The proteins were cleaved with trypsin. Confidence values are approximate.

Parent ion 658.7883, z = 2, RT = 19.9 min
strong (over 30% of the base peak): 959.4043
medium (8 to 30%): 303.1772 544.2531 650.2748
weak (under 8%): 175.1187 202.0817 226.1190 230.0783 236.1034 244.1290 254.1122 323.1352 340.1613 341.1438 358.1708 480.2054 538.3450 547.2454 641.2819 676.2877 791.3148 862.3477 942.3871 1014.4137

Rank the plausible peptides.
NDKPADEEDQR - very high, 99%

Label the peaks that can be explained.
175.1187 y(1), 303.1772 y(2), 547.2454 y(4), 676.2877 y(5), 791.3148 y(6), 862.3477 y(7), 959.4043 y(8), 480.2054 y(8)(2+), 544.2531 y(9)(2+), 230.0783 b(2), 358.1708 b(3), 641.2819 b(6), 340.1613 b(3)-H2O, 341.1438 b(3)-NH3, 202.0817 a(2), 650.2748 parent-NH3(2+), 244.1290 int(DK)

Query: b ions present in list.
b2, b3 and b6.

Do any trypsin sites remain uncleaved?
No, none.

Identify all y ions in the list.
y1, y2, y4, y5, y6, y7, y8 and y9.

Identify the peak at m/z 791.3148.
The ion at m/z 791.3148 is y(6), corresponding to the last 6 residues (DEEDQR), charge 1+.